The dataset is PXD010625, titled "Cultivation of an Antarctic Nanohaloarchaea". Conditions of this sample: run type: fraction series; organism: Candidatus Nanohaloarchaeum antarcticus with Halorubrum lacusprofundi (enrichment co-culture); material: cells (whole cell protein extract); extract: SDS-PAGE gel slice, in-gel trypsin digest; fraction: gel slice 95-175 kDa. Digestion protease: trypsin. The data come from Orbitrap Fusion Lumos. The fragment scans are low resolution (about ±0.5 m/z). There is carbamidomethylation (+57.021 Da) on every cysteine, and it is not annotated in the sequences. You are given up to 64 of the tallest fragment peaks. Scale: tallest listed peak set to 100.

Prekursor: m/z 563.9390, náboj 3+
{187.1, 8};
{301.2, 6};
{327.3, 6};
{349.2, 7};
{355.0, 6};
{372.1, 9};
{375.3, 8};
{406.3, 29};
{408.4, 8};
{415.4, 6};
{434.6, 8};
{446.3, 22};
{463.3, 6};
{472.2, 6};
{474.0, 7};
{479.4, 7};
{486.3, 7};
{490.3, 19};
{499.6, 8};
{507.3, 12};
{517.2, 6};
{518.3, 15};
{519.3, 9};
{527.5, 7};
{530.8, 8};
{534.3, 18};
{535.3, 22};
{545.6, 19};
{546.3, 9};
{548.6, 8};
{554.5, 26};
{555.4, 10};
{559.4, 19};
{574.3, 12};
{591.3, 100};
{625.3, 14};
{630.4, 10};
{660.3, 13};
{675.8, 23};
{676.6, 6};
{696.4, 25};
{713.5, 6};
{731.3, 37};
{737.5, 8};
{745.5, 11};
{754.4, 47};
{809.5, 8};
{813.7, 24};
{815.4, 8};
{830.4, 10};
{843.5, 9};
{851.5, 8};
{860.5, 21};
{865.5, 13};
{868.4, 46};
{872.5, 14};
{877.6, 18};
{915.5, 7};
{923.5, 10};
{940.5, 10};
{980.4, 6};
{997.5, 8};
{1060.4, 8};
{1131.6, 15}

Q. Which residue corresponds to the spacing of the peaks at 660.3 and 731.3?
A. Difference 71.0, in line with alanine (A) (residue mass 71.0).

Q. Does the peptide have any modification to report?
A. No modification to report.

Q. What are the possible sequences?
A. {"ADRDSDAVDDALASLR": "99%"}

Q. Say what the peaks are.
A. 375.3 is y3; 446.3 is y4; 559.4 is y5; 630.4 is y6; 745.5 is y7; 860.5 is y8; 187.1 is b2; 660.3 is b6; 731.3 is b7; 830.4 is b8; 1060.4 is b10; 530.8 is b10++; 1131.6 is b11; 843.5 is y8-NH3; 517.2 is a5

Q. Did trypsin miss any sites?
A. The sequence shows 1: after R3.